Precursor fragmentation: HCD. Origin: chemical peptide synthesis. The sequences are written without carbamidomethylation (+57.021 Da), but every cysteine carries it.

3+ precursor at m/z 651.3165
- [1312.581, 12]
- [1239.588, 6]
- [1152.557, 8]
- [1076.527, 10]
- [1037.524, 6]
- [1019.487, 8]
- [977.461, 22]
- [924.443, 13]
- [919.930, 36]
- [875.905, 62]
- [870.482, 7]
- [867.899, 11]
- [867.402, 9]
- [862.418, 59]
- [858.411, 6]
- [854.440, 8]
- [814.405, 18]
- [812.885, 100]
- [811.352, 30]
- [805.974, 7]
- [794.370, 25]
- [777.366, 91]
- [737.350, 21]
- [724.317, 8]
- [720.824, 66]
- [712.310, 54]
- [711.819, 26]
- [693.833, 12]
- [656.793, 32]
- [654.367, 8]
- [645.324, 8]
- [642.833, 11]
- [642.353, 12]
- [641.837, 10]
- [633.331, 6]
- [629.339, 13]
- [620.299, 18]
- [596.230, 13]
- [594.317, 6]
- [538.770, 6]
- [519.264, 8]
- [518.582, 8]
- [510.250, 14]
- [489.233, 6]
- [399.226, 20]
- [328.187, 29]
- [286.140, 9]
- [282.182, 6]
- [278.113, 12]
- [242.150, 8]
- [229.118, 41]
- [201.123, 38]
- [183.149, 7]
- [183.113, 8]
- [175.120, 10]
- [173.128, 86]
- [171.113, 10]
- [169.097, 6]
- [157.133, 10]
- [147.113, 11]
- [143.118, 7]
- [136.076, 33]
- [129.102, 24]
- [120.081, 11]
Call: LDVAIQCDLISKCTCR (99%)
Chemical formula: C79H138N24O27S3 | Calculated monoisotopic mass: 1950.9325 Da | Mass error: -2.5 ppm | Intensity explained: 56%
Fragment annotation:
143.118,int VA-28
171.113,int VA
175.120,y1
201.123,a2
229.118,b2
242.150,int IQ
286.140,int DVA
328.187,b3
399.226,b4
519.264,y8^2
596.230,y4
656.793,y10^2
711.819,y11-18^2
712.310,y11-17^2
720.824,y11^2
724.317,y5
777.366,y12^2
811.352,y6
812.885,y13^2
862.418,y14^2
919.930,y15^2
924.443,y7
1037.524,y8
1152.557,y9
1312.581,y10